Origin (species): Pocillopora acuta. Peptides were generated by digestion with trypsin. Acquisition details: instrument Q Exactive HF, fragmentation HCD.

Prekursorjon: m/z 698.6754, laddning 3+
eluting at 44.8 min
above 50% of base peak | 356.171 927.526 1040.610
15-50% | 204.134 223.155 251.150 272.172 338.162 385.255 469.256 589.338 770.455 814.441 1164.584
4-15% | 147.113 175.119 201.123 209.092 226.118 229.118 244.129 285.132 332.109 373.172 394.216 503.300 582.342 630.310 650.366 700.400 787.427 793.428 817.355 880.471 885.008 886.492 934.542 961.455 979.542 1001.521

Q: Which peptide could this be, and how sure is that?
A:
* DKESDELLYDVHFWIGK: 0.99

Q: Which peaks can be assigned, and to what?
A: 147.113 [y1], 204.134 [y2], 503.300 [y4], 650.366 [y5], 787.427 [y6], 394.216 [y6++], 886.492 [y7], 1001.521 [y8], 1164.584 [y9], 244.129 [b2], 373.172 [b3], 817.355 [b7], 226.118 [b2-H2O]

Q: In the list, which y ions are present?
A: y1, y2, y4, y5, y6, y7, y8 and y9.

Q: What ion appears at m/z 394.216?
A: The peak at m/z 394.216 is the ion y6++, which here means the last 6 residues (HFWIGK), charge 2+.

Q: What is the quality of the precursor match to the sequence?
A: From the calculated m/z, 698.6775, an error of -3.0 ppm follows.